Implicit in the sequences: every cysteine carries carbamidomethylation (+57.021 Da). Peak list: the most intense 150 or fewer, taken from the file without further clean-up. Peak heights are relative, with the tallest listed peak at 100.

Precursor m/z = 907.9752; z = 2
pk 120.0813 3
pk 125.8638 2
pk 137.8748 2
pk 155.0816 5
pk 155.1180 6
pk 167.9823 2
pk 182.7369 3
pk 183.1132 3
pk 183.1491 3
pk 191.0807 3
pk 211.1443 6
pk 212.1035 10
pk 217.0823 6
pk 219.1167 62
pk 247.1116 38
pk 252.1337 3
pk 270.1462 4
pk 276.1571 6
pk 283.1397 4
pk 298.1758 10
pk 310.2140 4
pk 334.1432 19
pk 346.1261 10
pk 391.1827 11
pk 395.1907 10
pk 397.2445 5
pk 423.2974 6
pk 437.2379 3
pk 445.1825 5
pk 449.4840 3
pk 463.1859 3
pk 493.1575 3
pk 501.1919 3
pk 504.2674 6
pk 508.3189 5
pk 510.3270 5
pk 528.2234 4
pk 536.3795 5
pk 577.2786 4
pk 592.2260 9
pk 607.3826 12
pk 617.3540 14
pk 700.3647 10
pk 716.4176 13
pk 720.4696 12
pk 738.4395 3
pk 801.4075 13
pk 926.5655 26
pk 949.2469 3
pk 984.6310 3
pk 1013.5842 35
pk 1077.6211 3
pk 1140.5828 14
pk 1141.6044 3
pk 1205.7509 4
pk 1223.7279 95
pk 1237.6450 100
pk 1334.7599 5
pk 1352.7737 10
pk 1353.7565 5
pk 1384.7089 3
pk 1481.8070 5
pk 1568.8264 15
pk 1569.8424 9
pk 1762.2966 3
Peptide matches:
- M[+15.9949]VSEEPISPIVLIDEK, probability 99%
Elemental formula: C80H135N17O28S | Calculated mass: 1813.9383 Da | Cleavages seen: 11 of 15 | Measured neutral mass: 1813.936 Da | Order not fixed by the main ion series: M1-V2, P6-I7, P9-I10, E15-K16
Fragment matches:
276.1571 y2
391.1827 y3
504.2674 y4
617.3540 y5
716.4176 y6
926.5655 y8
1013.5842 y9
1223.7279 y11
1352.7737 y12
1481.8070 y13
1568.8264 y14
247.1116 b2
334.1432 b3
463.1859 b4
592.2260 b5
1334.7599 y12-H2O
183.1132 b2-CH4SO
270.1462 b3-CH4SO
445.1825 b4-H2O
219.1167 a2
183.1491 PI-CO internal
211.1443 PI internal
217.0823 SE internal
298.1758 PIS internal
310.2140 PIV internal
346.1261 SEE internal
397.2445 SPIV internal
423.2974 PIVL internal
536.3795 PIVLI internal
607.3826 PISPIV internal
1569.8424 y14 isotope

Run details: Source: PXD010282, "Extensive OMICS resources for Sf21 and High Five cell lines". The study's record names Spodoptera frugiperda and Trichoplusia ni. Protein digestion was performed with trypsin. Fragments with a clear isotope pattern were recalculated as singly charged ions.